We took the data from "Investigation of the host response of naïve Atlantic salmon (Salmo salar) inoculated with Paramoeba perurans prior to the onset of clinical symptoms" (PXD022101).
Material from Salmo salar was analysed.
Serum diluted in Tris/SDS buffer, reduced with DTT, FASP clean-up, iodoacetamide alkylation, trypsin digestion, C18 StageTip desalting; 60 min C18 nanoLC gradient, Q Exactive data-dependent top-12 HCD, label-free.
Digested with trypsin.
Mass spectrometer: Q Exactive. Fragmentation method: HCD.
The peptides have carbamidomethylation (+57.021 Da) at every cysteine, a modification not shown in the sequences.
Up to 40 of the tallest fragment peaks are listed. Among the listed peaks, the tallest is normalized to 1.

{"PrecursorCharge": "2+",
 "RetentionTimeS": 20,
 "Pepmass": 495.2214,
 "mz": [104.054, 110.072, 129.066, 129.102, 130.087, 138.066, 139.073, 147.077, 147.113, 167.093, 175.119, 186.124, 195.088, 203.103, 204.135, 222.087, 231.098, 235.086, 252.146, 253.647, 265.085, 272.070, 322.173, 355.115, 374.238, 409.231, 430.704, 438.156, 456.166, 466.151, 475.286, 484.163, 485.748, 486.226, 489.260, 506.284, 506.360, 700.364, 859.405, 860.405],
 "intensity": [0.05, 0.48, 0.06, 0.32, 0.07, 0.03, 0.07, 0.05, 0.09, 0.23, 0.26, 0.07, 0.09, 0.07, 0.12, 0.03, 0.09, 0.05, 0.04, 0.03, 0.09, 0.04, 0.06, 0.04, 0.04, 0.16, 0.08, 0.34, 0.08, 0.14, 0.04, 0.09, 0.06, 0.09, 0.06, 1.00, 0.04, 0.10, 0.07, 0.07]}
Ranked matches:
#1 ECGHPPHR 0.99
Modifications: only the fixed ones
Formula: C40H60N16O12S
Calculated mass: 988.4297 Da
Error: -1.5 ppm
Matched intensity: 60%
Order taken from the database: P6-H7
Peak assignments:
110.072: imm H
167.093: int. GH-CO
175.119: y1
195.088: int. GH
253.647: y4²⁺
272.070: b2-H2O
322.173: y5²⁺
409.231: y3
430.704: y7²⁺
456.166: a4
466.151: b4-H2O
484.163: b4
489.260: y4-NH3
506.284: y4
700.364: y6
860.405: y7